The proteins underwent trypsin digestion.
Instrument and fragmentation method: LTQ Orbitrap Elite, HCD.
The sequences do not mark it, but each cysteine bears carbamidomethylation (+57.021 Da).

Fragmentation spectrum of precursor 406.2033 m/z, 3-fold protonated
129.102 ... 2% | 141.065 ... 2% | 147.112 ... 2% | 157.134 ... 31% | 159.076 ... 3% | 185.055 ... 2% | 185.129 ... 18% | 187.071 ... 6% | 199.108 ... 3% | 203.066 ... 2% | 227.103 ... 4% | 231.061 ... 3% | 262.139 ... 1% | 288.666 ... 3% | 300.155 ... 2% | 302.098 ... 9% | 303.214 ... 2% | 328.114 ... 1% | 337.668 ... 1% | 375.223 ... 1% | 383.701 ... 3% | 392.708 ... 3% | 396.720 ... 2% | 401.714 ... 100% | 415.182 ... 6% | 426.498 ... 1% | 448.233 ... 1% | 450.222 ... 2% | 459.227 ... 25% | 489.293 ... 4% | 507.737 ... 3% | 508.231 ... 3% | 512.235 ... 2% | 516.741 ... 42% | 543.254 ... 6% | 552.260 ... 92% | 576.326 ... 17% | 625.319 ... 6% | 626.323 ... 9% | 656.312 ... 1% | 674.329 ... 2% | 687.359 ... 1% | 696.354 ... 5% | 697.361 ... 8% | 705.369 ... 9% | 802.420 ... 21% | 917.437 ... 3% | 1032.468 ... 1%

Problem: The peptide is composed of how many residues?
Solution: A total of 10 residues.

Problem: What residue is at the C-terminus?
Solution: That is lysine (K).

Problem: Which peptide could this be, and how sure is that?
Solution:
  LADDPESWRK, probability 0.99

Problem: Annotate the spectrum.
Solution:
ion	m/z
y_6²⁺	401.714
y_9²⁺	552.260
y_8²⁺	516.741
a_2	157.134
y_7²⁺	459.227
y_6	802.420
b_2	185.129
y_4	576.326
ADD internal	302.098
y_5	705.369
b_4	415.182
AD internal	187.071
y_9-H2O²⁺	543.254
y_3	489.293
PE internal	227.103
y_6-H2O²⁺	392.708
PE-CO internal	199.108
y_8-NH3²⁺	508.231
AD-CO internal	159.076
y_8-H2O²⁺	507.737
DD internal	231.061
y_4²⁺	288.666
y_7-H2O²⁺	450.222
DD-CO internal	203.066
b_3	300.155
y_1	147.112
y_1-H2O	129.102
b_5	512.235
y_2	303.214
PESWR internal	656.312
DDP internal	328.114
y_8	1032.468
y_5-H2O	687.359

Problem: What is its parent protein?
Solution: Pre-mRNA-splicing factor ATP-dependent RNA helicase-like protein cdc28 (cdc28, Q10752), residues 221 to 230.

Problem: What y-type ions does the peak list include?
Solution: y1, y2, y3, y4, y5, y6, y7, y8 and y9.